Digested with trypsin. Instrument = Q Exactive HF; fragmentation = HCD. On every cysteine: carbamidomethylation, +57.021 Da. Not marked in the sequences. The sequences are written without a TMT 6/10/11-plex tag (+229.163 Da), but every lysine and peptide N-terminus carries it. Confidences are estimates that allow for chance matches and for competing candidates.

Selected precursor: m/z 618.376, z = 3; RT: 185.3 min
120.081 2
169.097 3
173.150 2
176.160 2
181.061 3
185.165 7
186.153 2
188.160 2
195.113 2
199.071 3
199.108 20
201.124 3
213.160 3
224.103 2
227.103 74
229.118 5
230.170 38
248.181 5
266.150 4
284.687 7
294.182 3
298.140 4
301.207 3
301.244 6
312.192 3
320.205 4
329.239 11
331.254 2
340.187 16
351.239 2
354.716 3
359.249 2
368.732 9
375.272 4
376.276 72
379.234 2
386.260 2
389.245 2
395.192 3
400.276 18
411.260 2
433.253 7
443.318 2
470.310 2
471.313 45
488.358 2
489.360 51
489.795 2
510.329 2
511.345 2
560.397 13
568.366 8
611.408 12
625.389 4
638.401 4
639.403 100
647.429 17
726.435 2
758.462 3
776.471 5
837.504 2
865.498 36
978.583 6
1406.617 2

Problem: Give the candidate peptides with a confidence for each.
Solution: VAAPAPELVESALK
Reliability: 99%
Close rivals: none close

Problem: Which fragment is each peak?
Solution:
y1: 376.276
y2: 489.360
y3: 560.397
y4: 647.429
y5: 776.471
b1: 329.239
b2: 400.276
b3: 471.313
b4: 568.366
b5: 639.403
b7: 865.498
b8: 978.583
y1-17: 359.249
y5-18: 758.462
a1: 301.244
a3: 443.318
a5: 611.408
a7: 837.504
AP internal: 169.097
LV-28 internal: 185.165
PE-28 internal: 199.108
VE-28 internal: 201.124
LV internal: 213.160
PE internal: 227.103
VE internal: 229.118
PAP internal: 266.150
APE internal: 298.140
PEL internal: 340.187
PAPE internal: 395.192
tag ion: 230.170

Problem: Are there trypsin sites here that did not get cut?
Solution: Missed cleavages: none.

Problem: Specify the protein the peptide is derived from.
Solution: glucose-6-phosphate 1-epimerase (EHUX00137_LOCUS31545, A0A6V2TXV1), residues 30 to 43 (other genes whose proteins hold it: 2).

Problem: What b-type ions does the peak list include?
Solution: b1, b2, b3, b4, b5, b7 and b8.

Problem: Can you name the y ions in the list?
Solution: y1, y2, y3, y4 and y5.